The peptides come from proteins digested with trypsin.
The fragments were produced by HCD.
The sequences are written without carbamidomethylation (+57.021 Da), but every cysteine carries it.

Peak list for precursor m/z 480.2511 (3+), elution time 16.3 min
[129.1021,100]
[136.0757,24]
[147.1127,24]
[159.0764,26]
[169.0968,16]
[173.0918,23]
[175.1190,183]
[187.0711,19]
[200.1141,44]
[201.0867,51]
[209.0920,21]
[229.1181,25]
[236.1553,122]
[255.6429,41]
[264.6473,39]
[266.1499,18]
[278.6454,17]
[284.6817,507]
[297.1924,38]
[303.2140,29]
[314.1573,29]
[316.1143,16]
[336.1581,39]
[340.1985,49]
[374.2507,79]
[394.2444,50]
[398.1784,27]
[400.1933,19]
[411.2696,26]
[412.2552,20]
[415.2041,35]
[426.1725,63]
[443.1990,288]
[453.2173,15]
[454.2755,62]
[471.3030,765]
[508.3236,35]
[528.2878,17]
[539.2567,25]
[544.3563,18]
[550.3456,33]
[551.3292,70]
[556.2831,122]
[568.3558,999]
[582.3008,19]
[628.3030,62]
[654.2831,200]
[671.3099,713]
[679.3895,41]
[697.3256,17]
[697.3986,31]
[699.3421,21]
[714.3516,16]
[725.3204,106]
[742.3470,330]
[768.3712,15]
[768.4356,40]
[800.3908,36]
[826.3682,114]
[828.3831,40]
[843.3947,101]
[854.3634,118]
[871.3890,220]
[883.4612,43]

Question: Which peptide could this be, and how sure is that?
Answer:
* [Carbamyl]-RNEIDAEPPAKR | almost certain, 99%

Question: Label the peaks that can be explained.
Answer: y5 (568.3558), y4 (471.3030), b5 (671.3099), y5(2+) (284.6817), b6 (742.3470), b3 (443.1990), b7 (871.3890), b5-NH3 (654.2831), y1 (175.1190), y4(2+) (236.1553), b4 (556.2831), b7-NH3 (854.3634), b6-NH3 (725.3204), a7 (843.3947), y3 (374.2507), y5-NH3 (551.3292), b3-NH3 (426.1725), y4-NH3 (454.2755), internal-AE (201.0867), internal-PPAK (394.2444), y6-H2O(2+) (340.1985), b1 (200.1141), y8 (883.4612), y6-H2O (679.3895), y7 (768.4356), b5(2+) (336.1581), internal-PAK (297.1924), a3 (415.2041), y6 (697.3986), b2 (314.1573), y2 (303.2140), internal-DA-CO (159.0764), internal-ID (229.1181), b4-NH3 (539.2567), internal-AE-CO (173.0918), internal-DA (187.0711), internal-PPA (266.1499), b4(2+) (278.6454), a4 (528.2878), internal-PA (169.0968), a6 (714.3516), internal-DAE (316.1143)

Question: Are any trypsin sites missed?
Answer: Cleavage did not occur after R1 and K11; the total is 2.

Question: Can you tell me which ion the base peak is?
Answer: The peak at m/z 568.3558 is assigned to y5, which represents the last 5 residues (PPAKR), charge 1+.